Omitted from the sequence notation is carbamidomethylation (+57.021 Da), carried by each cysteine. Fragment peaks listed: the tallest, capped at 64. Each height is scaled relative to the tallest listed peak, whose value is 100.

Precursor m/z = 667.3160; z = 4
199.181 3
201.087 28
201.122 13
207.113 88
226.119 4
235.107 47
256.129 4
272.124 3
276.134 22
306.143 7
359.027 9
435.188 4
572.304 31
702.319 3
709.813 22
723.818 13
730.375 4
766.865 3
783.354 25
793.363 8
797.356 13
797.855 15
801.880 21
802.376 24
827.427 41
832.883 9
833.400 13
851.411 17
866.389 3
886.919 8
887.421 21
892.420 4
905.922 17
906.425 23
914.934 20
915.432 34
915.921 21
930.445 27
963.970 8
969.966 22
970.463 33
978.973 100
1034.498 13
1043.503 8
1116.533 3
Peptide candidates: none found

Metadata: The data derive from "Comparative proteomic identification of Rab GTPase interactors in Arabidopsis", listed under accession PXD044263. Organism(s): Arabidopsis thaliana. Sample conditions: strain: Col-0; material: roots; treatment: naphthyl acetic acid; dose: 5 µM; time: 3 days after treatment (17 days growth); medium: 0.3x Murashige and Skoog, 1% sucrose, liquid; extract: anti-GFP co-immunoprecipitation of crosslinked microsomes. The digestion used trypsin. Source instrument: Q Exactive.